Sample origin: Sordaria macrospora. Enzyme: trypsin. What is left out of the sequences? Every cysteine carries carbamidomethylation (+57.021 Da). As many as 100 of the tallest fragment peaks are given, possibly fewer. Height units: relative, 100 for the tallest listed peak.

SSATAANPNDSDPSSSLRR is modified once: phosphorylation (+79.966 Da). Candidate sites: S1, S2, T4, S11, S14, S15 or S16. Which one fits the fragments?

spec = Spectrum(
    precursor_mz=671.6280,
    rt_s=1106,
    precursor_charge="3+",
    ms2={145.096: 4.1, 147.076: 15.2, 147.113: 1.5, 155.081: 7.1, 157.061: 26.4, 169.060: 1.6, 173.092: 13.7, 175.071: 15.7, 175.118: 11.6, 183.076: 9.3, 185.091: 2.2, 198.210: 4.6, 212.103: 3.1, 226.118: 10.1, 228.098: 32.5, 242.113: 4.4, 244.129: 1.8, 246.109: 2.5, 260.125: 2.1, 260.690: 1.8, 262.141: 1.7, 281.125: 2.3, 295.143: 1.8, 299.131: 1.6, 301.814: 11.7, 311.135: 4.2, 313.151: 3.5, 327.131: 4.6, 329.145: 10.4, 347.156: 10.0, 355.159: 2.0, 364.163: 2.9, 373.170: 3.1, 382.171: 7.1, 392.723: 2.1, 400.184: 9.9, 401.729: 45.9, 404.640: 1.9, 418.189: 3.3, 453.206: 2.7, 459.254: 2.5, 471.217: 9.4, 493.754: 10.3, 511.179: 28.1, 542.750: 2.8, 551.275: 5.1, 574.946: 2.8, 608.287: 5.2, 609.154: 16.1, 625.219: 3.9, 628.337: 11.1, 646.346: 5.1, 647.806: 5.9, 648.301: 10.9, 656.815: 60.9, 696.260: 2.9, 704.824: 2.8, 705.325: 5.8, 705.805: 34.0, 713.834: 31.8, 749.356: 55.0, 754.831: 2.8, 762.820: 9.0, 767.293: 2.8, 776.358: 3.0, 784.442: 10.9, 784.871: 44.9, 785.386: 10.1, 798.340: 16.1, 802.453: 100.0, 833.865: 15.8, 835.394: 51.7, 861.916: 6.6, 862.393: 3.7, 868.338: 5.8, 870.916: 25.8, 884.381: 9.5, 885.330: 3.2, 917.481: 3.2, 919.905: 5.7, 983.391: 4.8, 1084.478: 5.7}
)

Answer: S11 (SSATAANPNDS[Phospho]DPSSSLRR). Evidence: y7++ at 401.729, y7 at 802.453 and y8 at 917.481. Fits S11. Does not fit S14. y7++ at 401.729, y7 at 802.453 and y8 at 917.481 will fit S11 but will not fit S15. S11, not S16, is consistent with y7++ at 401.729, y7 at 802.453 and y8 at 917.481.

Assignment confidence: near certain, 99%
Labelled peaks:
145.10 internal AT-CO
147.08 a2
155.08 internal AT-H2O
157.06 b2-H2O
173.09 internal AT
175.07 b2
175.12 y1
185.09 internal PS
212.10 internal NP
226.12 internal ATA-H2O
228.10 b3-H2O
242.11 internal SAT-H2O
244.13 internal ATA
246.11 b3
260.13 internal SAT
327.13 internal PND
329.15 b4-H2O
347.16 b4
392.72 y7-H2O++
400.18 b5-H2O
401.73 y7++
418.19 b5
471.22 b6-H2O
493.75 y9-H3PO4++
542.75 y9++
551.28 y10-H3PO4++
608.29 y11-H3PO4++
609.15 internal PNDS[Phospho]D
628.34 internal PSSSLR
656.82 y12-H3PO4++
705.81 y12++
713.83 y13-H3PO4++
749.36 y14-H3PO4++
762.82 y13++
784.44 y7-H2O
784.87 y15-H3PO4++
798.34 y14++
802.45 y7
833.87 y15++
835.39 y16-H3PO4++
870.92 y17-H3PO4++
884.38 y16++
917.48 y8
919.91 y17++
1084.48 y9